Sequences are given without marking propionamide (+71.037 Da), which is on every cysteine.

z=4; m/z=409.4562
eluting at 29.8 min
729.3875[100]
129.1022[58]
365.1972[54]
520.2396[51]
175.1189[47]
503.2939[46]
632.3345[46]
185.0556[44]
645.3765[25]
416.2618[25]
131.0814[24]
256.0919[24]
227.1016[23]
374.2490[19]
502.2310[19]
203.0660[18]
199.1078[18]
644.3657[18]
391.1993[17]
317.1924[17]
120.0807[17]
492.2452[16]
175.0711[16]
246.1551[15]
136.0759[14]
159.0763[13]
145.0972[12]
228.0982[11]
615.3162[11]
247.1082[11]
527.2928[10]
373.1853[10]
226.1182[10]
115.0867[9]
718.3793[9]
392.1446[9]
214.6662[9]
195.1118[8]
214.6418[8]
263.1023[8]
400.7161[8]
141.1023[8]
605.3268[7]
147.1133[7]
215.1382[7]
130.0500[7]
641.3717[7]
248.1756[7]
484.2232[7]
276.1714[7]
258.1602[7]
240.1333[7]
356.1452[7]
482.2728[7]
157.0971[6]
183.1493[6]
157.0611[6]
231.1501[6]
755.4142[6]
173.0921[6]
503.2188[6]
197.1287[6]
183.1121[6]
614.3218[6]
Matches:
- KFDEIDSAPEEKAR (99%)
Modifications: none; Elemental formula: C70H111N19O26; Precursor mass error: +0.6 ppm; Matched intensity: 62%; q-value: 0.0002; Precursor neutral mass: 1633.796 Da; Order taken from the database: K1-F2, I5-S7
Ion assignments: F immonium = 120.08, internal SA-28 = 131.08, internal SA = 159.08, internal DS-28 = 175.07, y1 = 175.12, internal DS-18 = 185.06, internal PE-28 = 199.11, internal DS = 203.07, internal PE = 227.10, y2 = 246.16, a2 = 248.18, b2-18 = 258.16, internal FD = 263.10, b2 = 276.17, internal PEE = 356.15, y6(2+) = 365.20, b3-18 = 373.19, y3 = 374.25, b3 = 391.20, internal FDE = 392.14, y7(2+) = 400.72, a4 = 492.25, b4-17 = 503.22, y4 = 503.29, b4 = 520.24, y5-18 = 614.32, b5-18 = 615.32, y5 = 632.33, y6 = 729.39

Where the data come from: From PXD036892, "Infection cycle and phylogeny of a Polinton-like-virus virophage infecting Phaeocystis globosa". The sample: method: Q Exactive HF. Enzymatic digestion was performed using trypsin. How were the ions fragmented? By HCD.